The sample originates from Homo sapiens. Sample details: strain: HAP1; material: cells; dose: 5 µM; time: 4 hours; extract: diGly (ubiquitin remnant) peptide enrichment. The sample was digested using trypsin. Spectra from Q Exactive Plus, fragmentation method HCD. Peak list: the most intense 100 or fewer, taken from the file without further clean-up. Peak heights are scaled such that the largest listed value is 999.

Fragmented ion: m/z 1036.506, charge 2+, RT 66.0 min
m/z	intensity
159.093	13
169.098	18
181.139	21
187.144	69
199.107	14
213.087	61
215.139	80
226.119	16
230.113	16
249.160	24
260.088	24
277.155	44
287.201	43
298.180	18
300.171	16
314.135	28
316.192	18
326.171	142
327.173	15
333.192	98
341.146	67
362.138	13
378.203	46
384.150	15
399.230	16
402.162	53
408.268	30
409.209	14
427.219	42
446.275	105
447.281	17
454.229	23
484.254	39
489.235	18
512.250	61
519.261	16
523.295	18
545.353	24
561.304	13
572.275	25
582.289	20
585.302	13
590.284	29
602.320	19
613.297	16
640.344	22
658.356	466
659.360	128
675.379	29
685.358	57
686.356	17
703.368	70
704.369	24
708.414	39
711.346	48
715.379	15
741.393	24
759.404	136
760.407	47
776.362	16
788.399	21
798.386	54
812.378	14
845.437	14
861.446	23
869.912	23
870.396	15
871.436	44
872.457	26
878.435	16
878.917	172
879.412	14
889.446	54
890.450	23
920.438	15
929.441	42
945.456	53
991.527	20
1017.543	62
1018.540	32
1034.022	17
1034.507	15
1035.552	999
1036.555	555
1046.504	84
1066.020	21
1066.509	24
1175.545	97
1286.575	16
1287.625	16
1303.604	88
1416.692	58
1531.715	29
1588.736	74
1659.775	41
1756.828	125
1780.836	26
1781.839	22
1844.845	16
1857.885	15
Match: TLTPAGDLQETFSGMDQVR[Label:13C(6)]
Confidence in the match: 0.99
Mods: a heavy SILAC label on R19
Chemical formula: C81[13C]6H140N24O32S
Calculated mass: 2070.9987 Da
Matched intensity: 24%
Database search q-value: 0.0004
Protein: Presequence protease, mitochondrial (PITRM1, Q5JRX3)
Location: 729-747
Species: Homo sapiens
Observed mass: 2070.997 Da
Ions assigned: 181.14 = y1; 187.14 = a2; 215.14 = b2; 226.12 = internal PAG; 341.15 = internal PAGD; 408.27 = y3; 454.23 = internal PAGDL; 523.30 = y4; 582.29 = internal PAGDLQ; 798.39 = y7; 869.91 = y16-H2O^2+; 870.40 = y16-NH3^2+; 878.92 = y16^2+; 879.41 = y16^2+ isotope; 920.44 = y17-H2O^2+; 929.44 = y17^2+; 945.46 = y8; 1046.50 = y9; 1175.55 = y10; 1286.58 = y11-NH3; 1303.60 = y11; 1416.69 = y12; 1531.72 = y13; 1588.74 = y14; 1659.78 = y15; 1756.83 = y16; 1857.89 = y17